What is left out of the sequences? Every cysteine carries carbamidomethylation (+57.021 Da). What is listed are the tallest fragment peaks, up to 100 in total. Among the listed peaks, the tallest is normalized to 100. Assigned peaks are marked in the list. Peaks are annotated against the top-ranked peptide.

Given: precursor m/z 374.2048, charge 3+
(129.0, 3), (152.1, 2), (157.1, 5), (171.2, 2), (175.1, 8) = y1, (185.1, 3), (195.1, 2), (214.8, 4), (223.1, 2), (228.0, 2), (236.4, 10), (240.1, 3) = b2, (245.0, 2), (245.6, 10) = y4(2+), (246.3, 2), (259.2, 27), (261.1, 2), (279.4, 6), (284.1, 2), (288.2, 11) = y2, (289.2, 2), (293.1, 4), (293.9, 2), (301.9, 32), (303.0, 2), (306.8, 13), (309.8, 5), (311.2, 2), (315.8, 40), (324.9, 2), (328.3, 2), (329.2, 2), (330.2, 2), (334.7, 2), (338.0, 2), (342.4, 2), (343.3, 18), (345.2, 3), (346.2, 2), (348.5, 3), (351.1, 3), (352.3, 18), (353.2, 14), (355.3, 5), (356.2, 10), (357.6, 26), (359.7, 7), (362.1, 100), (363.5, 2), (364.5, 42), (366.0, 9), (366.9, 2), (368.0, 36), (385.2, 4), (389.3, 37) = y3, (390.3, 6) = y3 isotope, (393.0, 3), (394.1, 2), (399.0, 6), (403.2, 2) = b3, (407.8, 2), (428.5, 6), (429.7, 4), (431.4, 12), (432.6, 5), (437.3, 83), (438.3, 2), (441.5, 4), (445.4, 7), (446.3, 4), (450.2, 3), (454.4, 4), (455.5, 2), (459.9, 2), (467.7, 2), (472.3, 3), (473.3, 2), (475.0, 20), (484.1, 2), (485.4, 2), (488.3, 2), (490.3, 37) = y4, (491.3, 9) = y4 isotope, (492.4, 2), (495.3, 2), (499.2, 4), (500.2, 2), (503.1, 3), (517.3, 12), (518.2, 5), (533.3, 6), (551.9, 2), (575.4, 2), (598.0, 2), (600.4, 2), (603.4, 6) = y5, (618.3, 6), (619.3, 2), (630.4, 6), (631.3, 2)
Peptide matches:
1) [Gln->pyro-Glu]-QKYDITTLR, probability 0.99
Chemical formula: C50H81N13O16
Theoretical neutral mass: 1119.5924 Da
Mass error: +0.1 ppm
Bond coverage: 7 of 8
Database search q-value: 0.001
From protein: Troponin T, fast skeletal muscle (Tnnt3, Q9QZ47)
Protein positions: 238-246
Measured neutral mass: 1119.593 Da

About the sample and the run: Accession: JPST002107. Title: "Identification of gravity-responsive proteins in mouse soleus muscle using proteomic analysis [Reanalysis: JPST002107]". Sample species: Mus musculus. The sample: strain: C57BL/6J; material: soleus muscle; treatment: hindlimb unloading. The sample was digested using trypsin. The data come from LTQ Orbitrap Elite. Fragments were measured at unit resolution, so match them within 0.5 m/z.